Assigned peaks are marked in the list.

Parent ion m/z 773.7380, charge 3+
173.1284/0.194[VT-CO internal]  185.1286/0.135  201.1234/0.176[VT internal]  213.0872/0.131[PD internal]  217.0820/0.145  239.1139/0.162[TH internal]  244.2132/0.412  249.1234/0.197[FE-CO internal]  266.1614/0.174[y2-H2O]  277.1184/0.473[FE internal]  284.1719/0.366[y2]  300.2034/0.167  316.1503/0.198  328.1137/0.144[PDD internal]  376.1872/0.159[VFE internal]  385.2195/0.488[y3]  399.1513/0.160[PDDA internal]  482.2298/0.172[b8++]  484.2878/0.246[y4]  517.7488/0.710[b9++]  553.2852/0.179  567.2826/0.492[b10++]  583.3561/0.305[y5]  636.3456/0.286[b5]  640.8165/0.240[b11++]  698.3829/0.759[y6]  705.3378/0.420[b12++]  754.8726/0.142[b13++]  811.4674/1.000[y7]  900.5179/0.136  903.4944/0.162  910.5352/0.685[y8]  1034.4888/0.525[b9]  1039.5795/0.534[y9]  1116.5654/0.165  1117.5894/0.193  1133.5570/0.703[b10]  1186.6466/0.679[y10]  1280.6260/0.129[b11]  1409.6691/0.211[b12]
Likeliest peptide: LKHEQPDDAVFEVIDVVTHK
Certainty: high
Precursor mass error: +0.7 ppm | Share of listed intensity explained: 85% | Bond coverage: 12 of 19 | Protein match: Glycosyltransferase, putative (EHI_085980, C4M353) | Position in protein: 713-732 | Protein's organism: Entamoeba histolytica | Observed mass: 2318.192 Da | Order not shown by the fragments: L1-Q5, P6-D8, H19-K20

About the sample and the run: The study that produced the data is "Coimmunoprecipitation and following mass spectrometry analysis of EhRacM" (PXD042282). The sample analysed here came from Entamoeba histolytica HM-1:IMSS. Conditions of this sample: strain: HM-1:IMSS; material: trophozoites; genotype: empty vector (pEhEx-HA mock); treatment: DSP crosslinking; medium: BIS medium; extract: anti-HA co-immunoprecipitation eluate. enzyme=trypsin. MS instrument: Orbitrap Fusion Lumos.